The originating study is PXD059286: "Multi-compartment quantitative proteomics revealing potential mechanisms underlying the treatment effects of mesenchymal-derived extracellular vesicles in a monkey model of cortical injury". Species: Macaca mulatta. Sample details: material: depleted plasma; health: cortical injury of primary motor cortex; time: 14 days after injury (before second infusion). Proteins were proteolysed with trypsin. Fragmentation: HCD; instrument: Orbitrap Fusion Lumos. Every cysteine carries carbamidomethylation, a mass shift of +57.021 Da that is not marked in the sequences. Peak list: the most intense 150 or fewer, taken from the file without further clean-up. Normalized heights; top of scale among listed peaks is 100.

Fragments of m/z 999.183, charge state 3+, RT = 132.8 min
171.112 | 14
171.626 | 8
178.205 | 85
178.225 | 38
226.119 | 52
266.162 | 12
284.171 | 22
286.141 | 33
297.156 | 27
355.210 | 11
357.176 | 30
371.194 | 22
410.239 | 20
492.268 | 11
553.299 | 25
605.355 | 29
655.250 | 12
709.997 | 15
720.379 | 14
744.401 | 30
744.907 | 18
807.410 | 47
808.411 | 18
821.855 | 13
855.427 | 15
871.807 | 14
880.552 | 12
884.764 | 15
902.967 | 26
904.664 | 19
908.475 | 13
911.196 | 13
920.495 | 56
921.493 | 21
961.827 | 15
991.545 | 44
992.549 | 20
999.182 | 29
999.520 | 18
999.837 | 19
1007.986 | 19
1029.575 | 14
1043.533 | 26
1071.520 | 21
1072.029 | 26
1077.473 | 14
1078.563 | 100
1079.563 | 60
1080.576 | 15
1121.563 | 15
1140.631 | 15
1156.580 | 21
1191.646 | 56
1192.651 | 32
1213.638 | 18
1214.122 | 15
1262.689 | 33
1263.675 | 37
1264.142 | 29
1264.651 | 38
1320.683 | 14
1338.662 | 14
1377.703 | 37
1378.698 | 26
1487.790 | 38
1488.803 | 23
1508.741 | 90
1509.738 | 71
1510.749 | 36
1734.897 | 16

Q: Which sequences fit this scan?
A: VADALTLAVGHVDDMPQALSALSDLHAHK 0.99

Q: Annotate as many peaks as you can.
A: y(2)+ 284.171 | y(3)+ 355.210 | y(4)+ 492.268 | y(5)+ 605.355 | y(6)+ 720.379 | y(7)+ 807.410 | y(8)+ 920.495 | y(9)+ 991.545 | y(10)+ 1078.563 | y(11)+ 1191.646 | y(14)+ 1487.790 | y(14)++ 744.401 | y(20)++ 1071.520 | y(22)++ 1156.580 | b(2)+ 171.112 | b(3)+ 286.141 | b(4)+ 357.176 | b(13)+ 1262.689 | b(14)+ 1377.703 | b(15)+ 1508.741 | y(2)-H2O+ 266.162 | b(6)-H2O+ 553.299 | p+++ 999.182 | int PQ 226.119 | int PQA 297.156 | int ADAL 371.194 | int PQAL 410.239 | y(14)++ isotope 744.907 | y(7)+ isotope 808.411 | y(8)+ isotope 921.493 | y(9)+ isotope 992.549 | p+++ isotope 999.520 | y(20)++ isotope 1072.029 | y(10)+ isotope 1079.563 | y(11)+ isotope 1192.651 | b(14)+ isotope 1378.698 | y(14)+ isotope 1488.803 | b(15)+ isotope 1509.738 | b(15)+ 2nd isotope 1510.749

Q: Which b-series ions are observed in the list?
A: b2, b3, b4, b13, b14 and b15.

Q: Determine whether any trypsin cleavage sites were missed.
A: No.

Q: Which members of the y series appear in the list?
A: y2, y3, y4, y5, y6, y7, y8, y9, y10, y11, y14, y20 and y22.